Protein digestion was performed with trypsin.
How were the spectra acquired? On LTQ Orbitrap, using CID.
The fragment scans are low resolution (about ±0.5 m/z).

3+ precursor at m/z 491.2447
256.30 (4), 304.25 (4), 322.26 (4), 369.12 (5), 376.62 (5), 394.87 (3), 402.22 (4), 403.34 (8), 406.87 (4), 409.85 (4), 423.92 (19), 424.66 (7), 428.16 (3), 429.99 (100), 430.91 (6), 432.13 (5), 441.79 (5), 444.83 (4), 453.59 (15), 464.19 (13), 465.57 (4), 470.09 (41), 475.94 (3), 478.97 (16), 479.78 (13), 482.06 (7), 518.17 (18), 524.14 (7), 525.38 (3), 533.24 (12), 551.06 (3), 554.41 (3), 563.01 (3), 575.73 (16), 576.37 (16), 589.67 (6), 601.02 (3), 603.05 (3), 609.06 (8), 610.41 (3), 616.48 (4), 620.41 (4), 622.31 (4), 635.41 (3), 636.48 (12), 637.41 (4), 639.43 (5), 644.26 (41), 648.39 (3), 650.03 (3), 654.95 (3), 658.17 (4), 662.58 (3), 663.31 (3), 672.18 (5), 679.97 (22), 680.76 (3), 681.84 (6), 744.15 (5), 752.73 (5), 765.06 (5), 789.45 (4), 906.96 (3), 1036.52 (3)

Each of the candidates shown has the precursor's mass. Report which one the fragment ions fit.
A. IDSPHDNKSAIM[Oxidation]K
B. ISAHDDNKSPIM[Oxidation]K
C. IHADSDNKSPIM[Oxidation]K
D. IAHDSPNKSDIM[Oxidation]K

Answer: D, IAHDSPNKSDIM[Oxidation]K. Matched fragment ions of the b and y series: 7 for A, 9 for B, 10 for C and 14 for D.

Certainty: 99%
Labelled peaks: 322.26 = b3, 429.99 = y11 3+, 453.59 = y12 3+, 475.94 = b9 2+, 518.17 = y9 2+, 533.24 = b10 2+, 575.73 = y10 2+, 644.26 = y11 2+, 679.97 = y12 2+